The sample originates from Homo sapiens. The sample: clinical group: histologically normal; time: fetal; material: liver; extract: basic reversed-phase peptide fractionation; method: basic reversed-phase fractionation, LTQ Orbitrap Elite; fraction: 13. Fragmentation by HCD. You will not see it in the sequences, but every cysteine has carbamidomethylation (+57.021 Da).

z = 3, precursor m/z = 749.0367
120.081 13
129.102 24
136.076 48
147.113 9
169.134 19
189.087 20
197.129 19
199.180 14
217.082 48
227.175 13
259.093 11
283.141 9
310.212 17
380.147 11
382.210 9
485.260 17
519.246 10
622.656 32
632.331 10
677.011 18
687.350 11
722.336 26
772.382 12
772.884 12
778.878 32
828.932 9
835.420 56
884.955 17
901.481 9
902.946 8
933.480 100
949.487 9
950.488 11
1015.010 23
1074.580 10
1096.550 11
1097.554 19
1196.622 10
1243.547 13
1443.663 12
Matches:
- SEYPVILSIEDHCSIAQQR (0.90)
Mods: only the fixed ones
Theoretical neutral mass: 2244.0845 Da
Backbone bonds with an ion: 7 of 18
Protein: 1-phosphatidylinositol 4,5-bisphosphate phosphodiesterase gamma-1 (PLCG1, P19174)
Fragment ions: 1243.547 is y10, 1443.663 is y12, 722.336 is y12 2+, 778.878 is y13 2+, 835.420 is y14 2+, 884.955 is y15 2+, 933.480 is y16 2+, 622.656 is y16 3+, 1015.010 is y17 2+, 677.011 is y17 3+, 217.082 is b2, 380.147 is b3, 189.087 is a2, 169.134 is int(PV-CO), 197.129 is int(PV), 199.180 is int(IL-CO), 227.175 is int(IL), 310.212 is int(PVI), 136.076 is Imm-Y